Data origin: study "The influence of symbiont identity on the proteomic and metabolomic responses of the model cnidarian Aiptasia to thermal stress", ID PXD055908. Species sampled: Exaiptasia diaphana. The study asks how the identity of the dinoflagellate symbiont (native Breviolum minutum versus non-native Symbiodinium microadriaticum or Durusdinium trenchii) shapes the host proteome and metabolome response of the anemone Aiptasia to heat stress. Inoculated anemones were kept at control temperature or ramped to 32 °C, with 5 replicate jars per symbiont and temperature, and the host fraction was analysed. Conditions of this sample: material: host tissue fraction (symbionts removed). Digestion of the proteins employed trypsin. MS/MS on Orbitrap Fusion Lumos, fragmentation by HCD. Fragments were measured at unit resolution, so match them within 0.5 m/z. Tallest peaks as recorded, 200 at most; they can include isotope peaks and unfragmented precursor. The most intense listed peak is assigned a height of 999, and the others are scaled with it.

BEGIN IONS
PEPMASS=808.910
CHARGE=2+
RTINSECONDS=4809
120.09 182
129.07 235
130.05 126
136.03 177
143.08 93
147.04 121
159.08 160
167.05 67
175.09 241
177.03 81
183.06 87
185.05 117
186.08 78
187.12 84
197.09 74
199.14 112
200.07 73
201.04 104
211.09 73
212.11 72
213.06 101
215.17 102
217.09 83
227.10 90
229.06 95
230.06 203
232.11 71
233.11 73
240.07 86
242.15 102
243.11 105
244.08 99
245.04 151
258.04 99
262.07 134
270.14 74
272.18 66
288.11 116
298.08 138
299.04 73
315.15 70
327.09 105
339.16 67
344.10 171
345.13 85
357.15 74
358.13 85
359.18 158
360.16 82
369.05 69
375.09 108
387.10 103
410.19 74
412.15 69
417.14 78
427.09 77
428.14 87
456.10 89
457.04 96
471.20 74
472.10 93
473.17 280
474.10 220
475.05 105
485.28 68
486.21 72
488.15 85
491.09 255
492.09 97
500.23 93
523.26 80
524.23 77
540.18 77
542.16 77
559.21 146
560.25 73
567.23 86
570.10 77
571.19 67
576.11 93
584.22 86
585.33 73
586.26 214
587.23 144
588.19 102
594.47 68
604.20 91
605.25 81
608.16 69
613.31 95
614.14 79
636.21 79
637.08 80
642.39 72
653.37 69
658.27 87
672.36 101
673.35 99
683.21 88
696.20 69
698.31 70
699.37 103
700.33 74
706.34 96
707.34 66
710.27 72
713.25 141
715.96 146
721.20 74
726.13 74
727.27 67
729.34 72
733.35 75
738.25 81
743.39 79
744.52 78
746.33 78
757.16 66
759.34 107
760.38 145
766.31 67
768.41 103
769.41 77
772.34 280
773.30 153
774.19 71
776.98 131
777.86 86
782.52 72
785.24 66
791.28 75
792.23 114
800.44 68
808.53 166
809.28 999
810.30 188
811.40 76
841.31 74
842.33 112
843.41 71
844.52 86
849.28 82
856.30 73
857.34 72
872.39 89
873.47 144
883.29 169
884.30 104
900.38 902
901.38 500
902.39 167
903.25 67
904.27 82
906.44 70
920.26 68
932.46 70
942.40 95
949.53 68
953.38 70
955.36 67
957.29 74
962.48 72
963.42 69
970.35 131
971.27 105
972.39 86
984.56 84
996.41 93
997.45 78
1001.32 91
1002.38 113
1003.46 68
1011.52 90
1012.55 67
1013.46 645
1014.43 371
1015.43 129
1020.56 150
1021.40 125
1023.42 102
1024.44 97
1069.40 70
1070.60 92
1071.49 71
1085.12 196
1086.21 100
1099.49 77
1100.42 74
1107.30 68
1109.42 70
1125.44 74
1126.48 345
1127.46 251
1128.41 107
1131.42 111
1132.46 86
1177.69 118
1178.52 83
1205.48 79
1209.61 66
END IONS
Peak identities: 175.09 [y1]; 213.06 [b2-NH3]; 230.06 [b2]; 270.14 [y2-H2O]; 288.11 [y2]; 327.09 [b3-NH3]; 344.10 [b3]; 359.18 [y3]; 473.17 [y4]; 491.09 [b4]; 492.09 [b4 13C]; 576.11 [a5]; 586.26 [y5]; 604.20 [b5]; 772.34 [y6]; 773.30 [y6 13C]; 900.38 [y7]; 901.38 [y7 13C]; 1013.46 [y8]; 1014.43 [y8 13C]; 1126.48 [y9]
Proposed sequence: DNNM[Oxidation]LIQE[Carbamidomethyl]LNALR
Est. probability: 75%
Alternative assignments: other 25%
Neutral mass: 1615.805 Da